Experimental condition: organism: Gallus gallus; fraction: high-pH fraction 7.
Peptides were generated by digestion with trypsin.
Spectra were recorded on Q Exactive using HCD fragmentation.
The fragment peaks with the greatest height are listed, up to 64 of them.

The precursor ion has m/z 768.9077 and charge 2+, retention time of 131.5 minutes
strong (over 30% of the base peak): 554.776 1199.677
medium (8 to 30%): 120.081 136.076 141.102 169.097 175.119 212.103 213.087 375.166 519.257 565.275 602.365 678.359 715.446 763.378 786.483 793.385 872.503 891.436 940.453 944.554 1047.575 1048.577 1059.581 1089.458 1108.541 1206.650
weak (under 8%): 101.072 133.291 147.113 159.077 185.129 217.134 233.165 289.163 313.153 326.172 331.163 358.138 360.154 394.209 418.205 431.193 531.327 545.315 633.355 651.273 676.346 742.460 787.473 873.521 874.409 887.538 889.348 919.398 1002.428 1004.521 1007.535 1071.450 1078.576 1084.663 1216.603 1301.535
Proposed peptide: GTATFDGTAIASAVVR [confident, 99%]
Modifications: none; Elemental formula: C66H109N19O23; Theoretical neutral mass: 1535.7944 Da; Error: +4.2 ppm; Intensity explained: 20%; Backbone bonds with an ion: 10 of 15; Taxon: Gallus gallus
Identified fragments: F immonium (120.081) | b2 (159.077) | y1 (175.119) | b3-H2O (212.103) | b4-H2O (313.153) | b4 (331.163) | y5 (531.327) | y6 (602.365) | y7 (715.446) | y8 (786.483) | y9 (887.538) | y10 (944.554) | y11 (1059.581) | y12 (1206.650)